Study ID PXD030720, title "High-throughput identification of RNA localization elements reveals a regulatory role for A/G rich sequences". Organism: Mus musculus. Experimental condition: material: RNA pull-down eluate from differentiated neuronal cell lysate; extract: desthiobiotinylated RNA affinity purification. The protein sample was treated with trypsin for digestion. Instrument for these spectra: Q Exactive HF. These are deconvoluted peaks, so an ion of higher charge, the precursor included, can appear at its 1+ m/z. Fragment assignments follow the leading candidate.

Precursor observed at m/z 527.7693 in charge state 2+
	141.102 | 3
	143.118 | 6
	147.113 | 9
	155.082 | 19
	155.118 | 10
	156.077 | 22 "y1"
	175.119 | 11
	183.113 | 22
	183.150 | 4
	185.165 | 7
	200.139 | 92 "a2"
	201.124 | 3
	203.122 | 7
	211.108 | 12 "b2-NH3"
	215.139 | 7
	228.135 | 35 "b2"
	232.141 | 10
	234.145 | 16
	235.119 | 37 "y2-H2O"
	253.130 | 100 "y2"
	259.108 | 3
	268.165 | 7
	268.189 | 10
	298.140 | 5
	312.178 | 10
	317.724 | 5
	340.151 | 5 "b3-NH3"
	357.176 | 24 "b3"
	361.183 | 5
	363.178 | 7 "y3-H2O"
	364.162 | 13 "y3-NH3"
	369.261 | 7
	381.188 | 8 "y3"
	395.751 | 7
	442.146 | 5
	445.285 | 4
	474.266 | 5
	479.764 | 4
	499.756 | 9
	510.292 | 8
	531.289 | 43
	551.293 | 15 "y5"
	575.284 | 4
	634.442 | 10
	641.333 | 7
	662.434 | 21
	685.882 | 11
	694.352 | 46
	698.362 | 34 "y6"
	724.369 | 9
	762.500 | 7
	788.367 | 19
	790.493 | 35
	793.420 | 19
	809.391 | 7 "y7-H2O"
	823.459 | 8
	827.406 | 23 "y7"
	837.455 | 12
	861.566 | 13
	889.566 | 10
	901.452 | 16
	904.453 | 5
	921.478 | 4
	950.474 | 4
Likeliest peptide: NLEFGLQPH
Probability correct: 99%
Modifications: none
Calculated mass: 1053.5243 Da
Mass error: -0.3 ppm
Bond coverage: 6 of 8
Protein's organism: Mus musculus